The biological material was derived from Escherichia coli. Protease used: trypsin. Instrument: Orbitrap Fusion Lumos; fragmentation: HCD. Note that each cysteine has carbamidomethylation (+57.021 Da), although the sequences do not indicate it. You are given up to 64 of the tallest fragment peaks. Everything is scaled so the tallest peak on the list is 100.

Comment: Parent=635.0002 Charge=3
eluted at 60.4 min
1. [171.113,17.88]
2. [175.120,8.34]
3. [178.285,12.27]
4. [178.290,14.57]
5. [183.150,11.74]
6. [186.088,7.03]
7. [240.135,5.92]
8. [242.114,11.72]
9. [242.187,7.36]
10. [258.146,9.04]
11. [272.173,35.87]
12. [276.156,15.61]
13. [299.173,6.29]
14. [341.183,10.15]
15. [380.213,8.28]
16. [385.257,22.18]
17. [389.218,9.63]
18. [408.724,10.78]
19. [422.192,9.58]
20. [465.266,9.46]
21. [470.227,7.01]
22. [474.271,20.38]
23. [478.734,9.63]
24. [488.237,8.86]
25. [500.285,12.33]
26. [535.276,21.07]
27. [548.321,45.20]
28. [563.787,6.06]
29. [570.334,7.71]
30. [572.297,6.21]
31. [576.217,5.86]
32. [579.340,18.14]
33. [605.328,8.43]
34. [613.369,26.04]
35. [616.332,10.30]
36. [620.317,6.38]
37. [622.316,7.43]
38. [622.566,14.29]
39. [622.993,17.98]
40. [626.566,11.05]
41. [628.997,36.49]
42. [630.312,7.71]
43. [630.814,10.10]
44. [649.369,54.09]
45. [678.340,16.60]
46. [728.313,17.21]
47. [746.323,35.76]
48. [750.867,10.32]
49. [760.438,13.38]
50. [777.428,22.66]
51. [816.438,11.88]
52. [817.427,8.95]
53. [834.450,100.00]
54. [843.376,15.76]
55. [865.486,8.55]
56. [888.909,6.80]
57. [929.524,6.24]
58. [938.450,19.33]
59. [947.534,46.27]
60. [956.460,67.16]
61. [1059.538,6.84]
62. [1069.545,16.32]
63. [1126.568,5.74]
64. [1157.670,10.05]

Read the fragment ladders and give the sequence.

Since the precursor at m/z 635.0002 has charge 3+, its neutral mass is 1901.979 Da.

y-ion ladder, read starting at the C-terminus, from H2O plus a proton (19.018):
y1 175.120: +156.102 = R
y2 272.173: +97.053 = P
y3 385.257: +113.084 = L/I
y4 548.321: +163.064 = Y
y5 649.369: +101.048 = T
y6 777.428: +128.059 = Q
y7 834.450: +57.022 = G
y8 947.534: +113.084 = L/I
y10 1157.670: +210.136 = maybe L/I + P; order not shown
Last y -> MH+ (whole peptide): 745.32 = unidentified residues

b-ion ladder, read starting at the N-terminus, from a single proton (1.007):
b2 171.113: +170.106 = maybe A + V, or G + L/I; order not shown
b? 488.237: +317.124 = maybe M + W; order not shown
b? 746.323: +258.086 = possibly E + E
b? 843.376: +97.053 = P
b? 956.460: +113.084 = L/I
b? 1069.545: +113.085 = L/I
b? 1126.568: +57.023 = G

Sequence with mass gaps: [170.106 Da][317.124 Da][258.086 Da]PLLGQTYLPR. Any L could be I.

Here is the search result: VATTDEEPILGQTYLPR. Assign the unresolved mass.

The gap of 170.106 is VA, calculated 170.106.
The gap of 317.124 is TTD, calculated 317.122.
The gap of 258.086 is EE, calculated 258.085.
The whole peptide comes to 1901.973 Da, against 1901.979 measured.

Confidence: secure
Fragment matches: 175.120 is y1, 272.173 is y2, 385.257 is y3, 548.321 is y4, 649.369 is y5, 777.428 is y6, 389.218 is y6 2+, 834.450 is y7, 947.534 is y8, 474.271 is y8 2+, 1157.670 is y10, 579.340 is y10 2+, 171.113 is b2, 488.237 is b5, 746.323 is b7, 843.376 is b8, 956.460 is b9, 1069.545 is b10, 1126.568 is b11, 380.213 is y6-H2O 2+, 816.438 is y7-H2O, 817.427 is y7-NH3, 408.724 is y7-H2O 2+, 929.524 is y8-H2O, 465.266 is y8-H2O 2+, 570.334 is y10-H2O 2+, 470.227 is b5-H2O, 728.313 is b7-H2O, 938.450 is b9-H2O, 628.997 is parent-H2O 3+, 186.088 is int GQ, 299.173 is int LGQ